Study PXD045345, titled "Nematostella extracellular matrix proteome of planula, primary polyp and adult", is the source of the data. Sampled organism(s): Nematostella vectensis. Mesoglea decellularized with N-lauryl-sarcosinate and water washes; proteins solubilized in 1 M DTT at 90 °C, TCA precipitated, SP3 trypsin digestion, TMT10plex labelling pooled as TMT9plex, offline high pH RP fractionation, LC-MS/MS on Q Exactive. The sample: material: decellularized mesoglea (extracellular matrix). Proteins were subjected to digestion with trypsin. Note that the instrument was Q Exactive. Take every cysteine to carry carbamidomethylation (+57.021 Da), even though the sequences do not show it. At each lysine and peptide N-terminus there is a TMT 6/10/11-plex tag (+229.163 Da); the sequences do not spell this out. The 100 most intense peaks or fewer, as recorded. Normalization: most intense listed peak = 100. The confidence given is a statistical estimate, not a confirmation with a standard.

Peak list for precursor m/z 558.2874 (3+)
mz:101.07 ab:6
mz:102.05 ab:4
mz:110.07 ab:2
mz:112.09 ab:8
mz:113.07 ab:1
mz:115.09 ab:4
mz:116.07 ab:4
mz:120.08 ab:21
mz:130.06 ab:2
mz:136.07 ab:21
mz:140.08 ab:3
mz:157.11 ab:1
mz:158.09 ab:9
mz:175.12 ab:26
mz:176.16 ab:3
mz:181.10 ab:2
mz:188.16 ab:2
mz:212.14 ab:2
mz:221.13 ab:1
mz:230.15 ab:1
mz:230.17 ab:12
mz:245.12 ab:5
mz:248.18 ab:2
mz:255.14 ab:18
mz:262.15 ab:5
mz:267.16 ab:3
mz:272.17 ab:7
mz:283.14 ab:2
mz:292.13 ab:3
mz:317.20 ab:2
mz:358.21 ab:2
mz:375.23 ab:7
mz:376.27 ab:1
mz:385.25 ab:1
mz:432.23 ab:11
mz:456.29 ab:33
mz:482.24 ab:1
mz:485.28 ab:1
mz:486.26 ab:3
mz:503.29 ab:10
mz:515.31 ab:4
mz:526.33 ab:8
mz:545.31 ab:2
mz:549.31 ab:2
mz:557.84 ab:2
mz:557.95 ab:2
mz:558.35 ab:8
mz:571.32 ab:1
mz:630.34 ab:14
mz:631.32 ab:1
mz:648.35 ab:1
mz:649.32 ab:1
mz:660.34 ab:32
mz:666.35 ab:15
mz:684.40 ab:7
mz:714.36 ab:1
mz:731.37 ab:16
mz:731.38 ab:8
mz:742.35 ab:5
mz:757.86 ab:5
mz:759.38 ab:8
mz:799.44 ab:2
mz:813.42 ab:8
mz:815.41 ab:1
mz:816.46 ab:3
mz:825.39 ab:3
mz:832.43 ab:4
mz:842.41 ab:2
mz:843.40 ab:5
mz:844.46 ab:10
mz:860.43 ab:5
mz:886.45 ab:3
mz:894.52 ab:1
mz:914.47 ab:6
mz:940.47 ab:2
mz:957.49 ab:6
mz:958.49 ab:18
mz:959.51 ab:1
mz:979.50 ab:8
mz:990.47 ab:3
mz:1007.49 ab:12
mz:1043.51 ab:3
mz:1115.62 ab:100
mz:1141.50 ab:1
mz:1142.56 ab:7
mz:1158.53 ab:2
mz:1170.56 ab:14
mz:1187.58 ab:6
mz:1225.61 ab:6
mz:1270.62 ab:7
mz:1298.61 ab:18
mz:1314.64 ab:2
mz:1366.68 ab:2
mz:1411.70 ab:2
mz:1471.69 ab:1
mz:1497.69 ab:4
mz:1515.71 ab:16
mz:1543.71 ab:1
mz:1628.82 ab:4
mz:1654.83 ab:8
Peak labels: 101.07 immonium Q, 102.05 immonium E, 112.09 immonium R-NH3, 120.08 immonium F, 136.07 immonium Y, 157.11 y1-H2O, 158.09 y1-NH3, 175.12 y1, 230.17 tag ion, 245.12 y2-NH3, 262.15 y2, 358.21 y3-NH3, 375.23 y3, 485.28 y4-H2O, 486.26 y4-NH3, 503.29 y4, 515.31 b2, 630.34 b3, 648.35 y5-H2O, 666.35 y5, 731.38 a4, 742.35 b4-NH3, 759.38 b4, 813.42 y6, 832.43 a5, 842.41 b5-H2O, 843.40 b5-NH3, 860.43 b5, 914.47 y7, 979.50 a6, 990.47 b6-NH3, 1007.49 b6, 1043.51 y8, 1142.56 a7, 1158.53 y9, 1170.56 b7, 1270.62 a8, 1298.61 b8, 1314.64 y10, 1411.70 b9
Top hit: ERDETFYQLSR - near certain
Formula: C70[13C]4H114N19[15N]O24
Calculated mass: 1671.8419 Da
Error: -0.9 ppm
Backbone bonds with an ion: 10 of 10
Taxon: Nematostella vectensis
Measured neutral mass: 1671.840 Da